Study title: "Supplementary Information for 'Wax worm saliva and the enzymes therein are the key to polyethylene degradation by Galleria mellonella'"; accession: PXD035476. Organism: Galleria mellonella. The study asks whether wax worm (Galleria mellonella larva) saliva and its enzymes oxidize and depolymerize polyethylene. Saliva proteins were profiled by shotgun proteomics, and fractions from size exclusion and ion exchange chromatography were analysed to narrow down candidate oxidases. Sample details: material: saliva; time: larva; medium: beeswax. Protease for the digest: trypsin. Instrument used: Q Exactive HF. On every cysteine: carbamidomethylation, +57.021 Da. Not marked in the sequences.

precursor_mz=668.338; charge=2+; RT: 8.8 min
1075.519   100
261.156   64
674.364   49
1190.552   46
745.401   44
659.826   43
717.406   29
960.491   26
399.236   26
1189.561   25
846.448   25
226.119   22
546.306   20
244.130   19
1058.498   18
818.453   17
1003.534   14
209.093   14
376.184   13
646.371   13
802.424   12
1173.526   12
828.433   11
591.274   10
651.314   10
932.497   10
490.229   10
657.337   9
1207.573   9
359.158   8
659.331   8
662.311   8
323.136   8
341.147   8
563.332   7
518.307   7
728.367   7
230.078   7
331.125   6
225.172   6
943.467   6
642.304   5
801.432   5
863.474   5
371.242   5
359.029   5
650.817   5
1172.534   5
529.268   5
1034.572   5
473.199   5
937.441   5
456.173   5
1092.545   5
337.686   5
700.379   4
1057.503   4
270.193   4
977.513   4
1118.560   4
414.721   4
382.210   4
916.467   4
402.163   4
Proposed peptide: RLEFQATNDNK
ID confidence: 99%
Chemical formula: C56H90N18O20
Cleavages seen: 9 of 10
Precursor neutral mass: 1334.661 Da
Labelled peaks: 261.156 = y2, 376.184 = y3, 490.229 = y4, 591.274 = y5, 662.311 = y6, 937.441 = y8, 270.193 = b2, 399.236 = b3, 546.306 = b4, 674.364 = b5, 337.686 = b5^2, 745.401 = b6, 846.448 = b7, 960.491 = b8, 1075.519 = b9, 1189.561 = b10, 244.130 = y2-17, 359.158 = y3-17, 473.199 = y4-17, 382.210 = b3-17, 657.337 = b5-17, 728.367 = b6-17, 828.433 = b7-18, 414.721 = b7-18^2, 943.467 = b8-17, 1057.503 = b9-18, 1058.498 = b9-17, 1172.534 = b10-17, 371.242 = a3, 518.307 = a4, 646.371 = a5, 717.406 = a6, 818.453 = a7, 932.497 = a8, 659.331 = p-18^2, 659.826 = p-17^2, 230.078 = ND internal, 331.125 = TND internal, 402.163 = ATND internal